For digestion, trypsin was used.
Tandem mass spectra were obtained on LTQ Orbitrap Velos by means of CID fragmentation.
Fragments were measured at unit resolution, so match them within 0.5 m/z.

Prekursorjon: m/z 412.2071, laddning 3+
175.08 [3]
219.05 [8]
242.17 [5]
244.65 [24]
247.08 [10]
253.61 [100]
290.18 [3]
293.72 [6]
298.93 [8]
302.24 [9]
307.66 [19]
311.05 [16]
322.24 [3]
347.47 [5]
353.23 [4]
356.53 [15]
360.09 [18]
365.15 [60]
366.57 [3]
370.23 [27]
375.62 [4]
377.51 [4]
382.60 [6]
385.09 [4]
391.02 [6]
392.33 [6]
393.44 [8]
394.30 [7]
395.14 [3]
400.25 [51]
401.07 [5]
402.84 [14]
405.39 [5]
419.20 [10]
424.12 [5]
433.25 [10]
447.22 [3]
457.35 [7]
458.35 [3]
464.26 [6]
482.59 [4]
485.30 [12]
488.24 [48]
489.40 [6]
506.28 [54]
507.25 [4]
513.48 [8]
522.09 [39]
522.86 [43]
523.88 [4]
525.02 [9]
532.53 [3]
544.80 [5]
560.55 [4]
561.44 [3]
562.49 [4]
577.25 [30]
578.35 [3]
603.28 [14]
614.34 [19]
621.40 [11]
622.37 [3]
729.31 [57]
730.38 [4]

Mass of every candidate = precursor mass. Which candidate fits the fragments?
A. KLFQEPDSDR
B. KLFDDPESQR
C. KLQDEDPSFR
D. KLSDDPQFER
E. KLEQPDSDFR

C

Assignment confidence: 0.99
Fragment matches: 175.08 (y1), 322.24 (y2), 506.28 (y4), 253.61 (y4^2), 621.40 (y5), 311.05 (y5^2), 433.25 (y7^2), 242.17 (b2), 370.23 (b3), 485.30 (b4), 614.34 (b5), 307.66 (b5^2), 729.31 (b6), 365.15 (b6^2), 603.28 (y5-H2O), 302.24 (y5-H2O^2), 353.23 (b3-NH3), 488.24 (y4-H2O or y8-H2O^2), 507.25 (y4 M+1), 622.37 (y5 M+1), 730.38 (b6 M+1)